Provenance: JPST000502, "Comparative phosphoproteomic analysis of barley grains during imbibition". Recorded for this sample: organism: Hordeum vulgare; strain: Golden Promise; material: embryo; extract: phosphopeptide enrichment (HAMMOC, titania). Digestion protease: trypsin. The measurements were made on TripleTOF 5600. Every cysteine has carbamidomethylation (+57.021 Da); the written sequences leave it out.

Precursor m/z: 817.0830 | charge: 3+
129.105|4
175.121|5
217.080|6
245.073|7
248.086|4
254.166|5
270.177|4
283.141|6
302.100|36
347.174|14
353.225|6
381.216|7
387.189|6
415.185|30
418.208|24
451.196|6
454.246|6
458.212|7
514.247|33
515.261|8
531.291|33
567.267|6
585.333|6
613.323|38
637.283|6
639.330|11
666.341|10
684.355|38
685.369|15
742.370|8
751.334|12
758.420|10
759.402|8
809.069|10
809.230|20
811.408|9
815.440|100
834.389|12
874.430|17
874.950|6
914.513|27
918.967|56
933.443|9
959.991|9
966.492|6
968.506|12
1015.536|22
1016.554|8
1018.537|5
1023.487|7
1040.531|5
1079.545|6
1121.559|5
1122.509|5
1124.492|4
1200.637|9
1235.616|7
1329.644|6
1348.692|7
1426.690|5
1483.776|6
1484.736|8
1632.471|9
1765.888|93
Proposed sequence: DEGLVVAPGQGPEGQTVGNIIAGDR
Assignment confidence: firm, 99%
Formula: C103H169N31O38; Theoretical neutral mass: 2448.2245 Da; Mass error: +1.1 ppm; Intensity explained: 71%; Backbone bonds with an ion: 16 of 24; Measured neutral mass: 2448.227 Da; Stretches of unproven order: D1-E2, P8-Q10, G11-E13, G14-Q15, N19-I20, G23-D24
Fragment annotation:
* 175.121 = y1
* 347.174 = y3
* 418.208 = y4
* 531.291 = y5
* 758.420 = y7
* 815.440 = y8
* 914.513 = y9
* 1015.536 = y10
* 1200.637 = y12
* 1483.776 = y15
* 742.370 = y15 2+
* 1765.888 = y18
* 918.967 = y19 2+
* 968.506 = y20 2+
* 245.073 = b2
* 302.100 = b3
* 415.185 = b4
* 514.247 = b5
* 613.323 = b6
* 684.355 = b7
* 966.492 = b10
* 874.430 = y18-H2O 2+
* 959.991 = y20-NH3 2+
* 666.341 = b7-H2O
* 217.080 = a2
* 387.189 = a4
* 811.408 = precursor-NH3 3+
* 283.141 = PGQ internal